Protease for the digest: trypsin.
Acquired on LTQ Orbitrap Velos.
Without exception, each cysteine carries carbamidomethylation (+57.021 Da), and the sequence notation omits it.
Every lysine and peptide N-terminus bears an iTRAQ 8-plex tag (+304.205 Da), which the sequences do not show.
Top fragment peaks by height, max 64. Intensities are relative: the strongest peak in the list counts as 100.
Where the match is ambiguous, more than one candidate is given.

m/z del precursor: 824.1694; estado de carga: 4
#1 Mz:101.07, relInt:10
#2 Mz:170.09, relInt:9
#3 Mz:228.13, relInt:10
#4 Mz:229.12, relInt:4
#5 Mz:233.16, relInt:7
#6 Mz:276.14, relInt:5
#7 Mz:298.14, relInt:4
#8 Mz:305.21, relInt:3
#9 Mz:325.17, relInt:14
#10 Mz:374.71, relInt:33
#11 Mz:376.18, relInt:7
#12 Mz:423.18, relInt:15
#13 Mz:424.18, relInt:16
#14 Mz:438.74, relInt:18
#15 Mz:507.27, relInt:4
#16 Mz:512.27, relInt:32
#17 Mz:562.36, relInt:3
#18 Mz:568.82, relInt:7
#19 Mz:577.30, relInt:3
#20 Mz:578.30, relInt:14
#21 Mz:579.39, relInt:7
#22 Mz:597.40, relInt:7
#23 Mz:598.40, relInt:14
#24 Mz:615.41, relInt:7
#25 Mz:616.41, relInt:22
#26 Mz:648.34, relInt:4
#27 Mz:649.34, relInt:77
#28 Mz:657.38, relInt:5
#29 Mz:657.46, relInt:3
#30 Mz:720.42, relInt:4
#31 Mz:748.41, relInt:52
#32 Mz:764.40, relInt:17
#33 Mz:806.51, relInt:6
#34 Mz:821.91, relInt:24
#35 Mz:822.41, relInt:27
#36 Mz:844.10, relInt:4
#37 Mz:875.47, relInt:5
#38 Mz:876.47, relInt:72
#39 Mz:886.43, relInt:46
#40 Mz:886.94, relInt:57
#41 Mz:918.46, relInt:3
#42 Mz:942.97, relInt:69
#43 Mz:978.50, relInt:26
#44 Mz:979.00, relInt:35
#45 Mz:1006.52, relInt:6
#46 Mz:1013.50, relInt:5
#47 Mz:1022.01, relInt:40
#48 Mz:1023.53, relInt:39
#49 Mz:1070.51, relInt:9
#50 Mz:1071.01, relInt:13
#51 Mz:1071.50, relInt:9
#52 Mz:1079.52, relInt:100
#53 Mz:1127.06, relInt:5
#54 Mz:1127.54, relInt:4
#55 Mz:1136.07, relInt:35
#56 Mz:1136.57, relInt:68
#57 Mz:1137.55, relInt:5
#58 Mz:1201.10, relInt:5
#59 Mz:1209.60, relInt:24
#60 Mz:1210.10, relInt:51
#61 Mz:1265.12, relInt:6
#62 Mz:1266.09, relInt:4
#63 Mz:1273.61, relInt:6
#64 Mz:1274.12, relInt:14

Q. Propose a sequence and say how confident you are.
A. SDAAVQFIDSALEDNFIFASLSSTERR
Confidence: 0.99
Not ruled out: none

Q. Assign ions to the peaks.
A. [(101.07, "imm. Q"), (228.13, "VQ internal"), (229.12, "ID internal"), (276.14, "QF internal"), (376.18, "FID internal"), (507.27, "b2"), (577.30, "y10++"), (578.30, "b3"), (648.34, "y5"), (649.34, "b4"), (720.42, "a5"), (748.41, "b5"), (764.40, "y13++"), (821.91, "y14++"), (822.41, "y14++ 13C"), (876.47, "b6"), (886.43, "y15++"), (886.94, "y15++ 13C"), (918.46, "y8-NH3"), (942.97, "y16++"), (978.50, "y17++"), (979.00, "y17++ 13C"), (1006.52, "y9"), (1013.50, "y18-NH3++"), (1022.01, "y18++"), (1023.53, "b7"), (1070.51, "y19-H2O++"), (1071.01, "y19-NH3++"), (1079.52, "y19++"), (1127.06, "y20-H2O++"), (1127.54, "y20-NH3++"), (1136.07, "y20++"), (1136.57, "y10-NH3"), (1201.10, "y21-NH3++"), (1209.60, "y21++"), (1210.10, "y21++ 13C"), (1265.12, "y22-NH3++"), (1273.61, "y22++")]

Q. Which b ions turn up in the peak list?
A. b2, b3, b4, b5, b6 and b7.

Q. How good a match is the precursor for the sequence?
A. -1.0 ppm, based on a calculated m/z of 824.1702.